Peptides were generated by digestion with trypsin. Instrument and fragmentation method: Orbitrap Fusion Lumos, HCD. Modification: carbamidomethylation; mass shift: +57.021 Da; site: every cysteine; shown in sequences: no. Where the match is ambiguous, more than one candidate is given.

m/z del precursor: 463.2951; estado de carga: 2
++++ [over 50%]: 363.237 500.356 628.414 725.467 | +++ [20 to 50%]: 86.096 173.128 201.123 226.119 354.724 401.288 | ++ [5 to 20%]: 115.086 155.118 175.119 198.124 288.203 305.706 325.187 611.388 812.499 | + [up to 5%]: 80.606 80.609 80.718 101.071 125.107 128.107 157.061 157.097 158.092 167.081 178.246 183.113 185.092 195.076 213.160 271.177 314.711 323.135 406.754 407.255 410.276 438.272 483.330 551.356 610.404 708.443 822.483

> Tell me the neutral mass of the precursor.
Using (m/z − 1.00728) × 2, the mass is 924.576 Da.

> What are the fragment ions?
y1+ +R (175.119) | y2+ +L (288.203) | y3+ +I (401.288) | y4+ +V (500.356) | y5+ +Q (628.414) | y5++ (314.711) | y6+ +P (725.467) | y6++ (363.237) | y7+ +S (812.499) | y7++ (406.754) | b2+ +LS (201.123) | y1-NH3+ (158.092) | y2-NH3+ (271.177) | y4-NH3+ (483.330) | y5-NH3+ (611.388) | y6-NH3+ (708.443) | y6-NH3++ (354.724) | b2-H2O+ (183.113) | a2+ (173.128) | int(SP-CO) (157.097) | int(SP-H2O) (167.081) | int(SP) (185.092) | int(PQ-CO) (198.124) | int(VI) (213.160) | int(PQ) (226.119) | int(PQV) (325.187) | int(PQVI) (438.272) | int(PQVIL) (551.356) | imm(L/I) (86.096) | imm(Q) (101.071)

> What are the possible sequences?
LSPQVILR [almost certain]